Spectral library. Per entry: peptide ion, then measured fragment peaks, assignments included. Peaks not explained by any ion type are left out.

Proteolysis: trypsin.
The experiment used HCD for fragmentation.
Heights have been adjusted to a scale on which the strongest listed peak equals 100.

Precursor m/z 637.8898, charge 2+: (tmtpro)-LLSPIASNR
158.091/14 <y1-NH3>
175.118/66 <y1>
272.134/17 <y2-NH3>
305.212/65 <whole tag>
390.302/31 <a1>
418.296/100 <b1>
531.380/38 <b2>
600.400/23 <b3-H2O>
618.411/65 <b3>
628.883/29 <precursor-H2O²⁺>
629.376/29 <precursor-NH3²⁺>
657.365/33 <y6>
727.369/25 <y7-NH3>
744.397/50 <y7>
828.545/29 <b5>
857.478/77 <y8>
899.581/24 <b6>
How sure: firm